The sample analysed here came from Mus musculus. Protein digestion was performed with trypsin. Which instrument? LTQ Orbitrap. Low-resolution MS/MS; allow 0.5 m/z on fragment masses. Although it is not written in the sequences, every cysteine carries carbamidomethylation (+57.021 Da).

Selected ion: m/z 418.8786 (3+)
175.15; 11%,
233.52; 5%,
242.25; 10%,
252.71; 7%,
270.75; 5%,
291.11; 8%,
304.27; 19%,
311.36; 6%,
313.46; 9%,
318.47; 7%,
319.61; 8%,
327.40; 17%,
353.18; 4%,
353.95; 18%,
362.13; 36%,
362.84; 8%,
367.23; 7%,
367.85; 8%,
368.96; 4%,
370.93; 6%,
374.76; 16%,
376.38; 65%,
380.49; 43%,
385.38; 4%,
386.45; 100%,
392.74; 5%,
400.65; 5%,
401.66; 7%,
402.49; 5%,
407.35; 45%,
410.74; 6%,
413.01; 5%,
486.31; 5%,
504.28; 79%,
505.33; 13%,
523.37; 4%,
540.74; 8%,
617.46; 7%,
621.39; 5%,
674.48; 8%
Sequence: KRS(ph)EGLSLER
Match probability: 99%
Modified residues: phosphorylation on S3 | Formula: C48H88N17O20P | Monoisotopic mass: 1253.6129 Da | Error: +0.8 ppm | Matched intensity: 57% | Bond coverage: 5 of 9 | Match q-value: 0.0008 | From protein: Hepatoma-derived growth factor-related protein 2 (Hdgfl2, Q3UMU9) | Residues: 448-457 | Residues whose order the peaks leave open: K1-E4, S7-L8
Assignments: 175.15 is y(1); 304.27 is y(2); 504.28 is y(4); 252.71 is y(4)^2+; 617.46 is y(5); 674.48 is y(6); 291.11 is b(4)^2+; 319.61 is b(5)^2+; 376.38 is b(6)^2+; 242.25 is b(4)-98^2+; 270.75 is b(5)-98^2+; 327.40 is b(6)-98^2+; 370.93 is b(7)-98^2+; 386.45 is prec-98^3+; 505.33 is y(4) isotope